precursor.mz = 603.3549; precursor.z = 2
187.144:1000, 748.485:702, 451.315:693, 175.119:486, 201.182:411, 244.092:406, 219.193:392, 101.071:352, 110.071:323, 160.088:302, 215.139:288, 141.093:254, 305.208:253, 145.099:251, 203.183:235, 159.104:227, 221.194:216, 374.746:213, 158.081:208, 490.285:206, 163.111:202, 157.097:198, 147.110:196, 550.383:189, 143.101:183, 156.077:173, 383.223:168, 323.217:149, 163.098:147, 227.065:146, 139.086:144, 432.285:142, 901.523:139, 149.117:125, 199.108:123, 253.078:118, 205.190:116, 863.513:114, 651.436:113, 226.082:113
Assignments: Q immonium 101.07 | a2 187.14 | b2 215.14 | y4^2+ 374.75 | y1 451.32 | y2 550.38 | y3 651.44 | y4 748.49 | y5 863.51
Possible identities:
1. TLQDPTVK(itraq8), probability 99%
Formula: C46[13C]7H92N13[15N]O17
Theoretical neutral mass: 1204.6970 Da
Precursor error: -1.5 ppm
Share of listed intensity explained: 35%
Bond coverage: 6 of 7
From protein: NADH-cytochrome b5 reductase (C7M84_007951, A0A3R7M6V6)
Residues whose order the peaks leave open: T1-L2

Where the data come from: Species sampled: Penaeus vannamei. Conditions of this sample: material: hepatopancreas; treatment: white spot syndrome virus infection; time: 12 h post infection. The peptides come from proteins digested with trypsin. Data acquired on Q Exactive HF.